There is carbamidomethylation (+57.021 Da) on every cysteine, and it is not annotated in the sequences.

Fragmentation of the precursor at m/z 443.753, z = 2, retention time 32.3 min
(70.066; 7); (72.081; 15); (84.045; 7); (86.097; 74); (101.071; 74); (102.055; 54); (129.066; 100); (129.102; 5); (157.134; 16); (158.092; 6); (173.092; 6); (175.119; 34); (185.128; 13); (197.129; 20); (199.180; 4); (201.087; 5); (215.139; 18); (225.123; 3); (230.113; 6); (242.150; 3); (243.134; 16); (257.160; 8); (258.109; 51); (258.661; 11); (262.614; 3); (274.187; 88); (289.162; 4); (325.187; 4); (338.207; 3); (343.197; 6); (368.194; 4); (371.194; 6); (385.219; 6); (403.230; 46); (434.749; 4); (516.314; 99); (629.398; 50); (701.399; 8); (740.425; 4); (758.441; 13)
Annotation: 175.119 y1 +R; 274.187 y2 +V; 403.230 y3 +E; 516.314 y4 +I; 258.661 y4^2; 629.398 y5 +I; 758.441 y6 +E; 129.066 b2 +GA; 258.109 b3 +E; 371.194 b4 +I; 158.092 y1-NH3; 257.160 y2-NH3; 385.219 y3-H2O; 740.425 y6-H2O; 101.071 a2; 230.113 a3; 343.197 a4; 434.749 precursor-H2O^2; 173.092 internal-AE-CO; 201.087 internal-AE; 215.139 internal-EI-CO; 225.123 internal-EI-H2O; 243.134 internal-EI; 72.081 imm V; 84.045 imm E-H2O; 86.097 imm L/I; 102.055 imm E
Best match: GAEIIEVR (almost certain)
Modifications: none
Formula: C38H67N11O13
Theoretical neutral mass: 885.4920 Da
Intensity explained: 90%
Bonds covered: 6 of 7
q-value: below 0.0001
Protein match: Malate dehydrogenase (mdh, Q0RE66)
Location: 228-235
Order not fixed by the main ion series: G1-A2

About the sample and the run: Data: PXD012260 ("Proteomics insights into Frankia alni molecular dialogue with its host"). Sample: Frankia alni ACN14a. Experimental condition: strain: ACN14a. Cleavage enzyme: trypsin. The spectra were recorded on Q Exactive.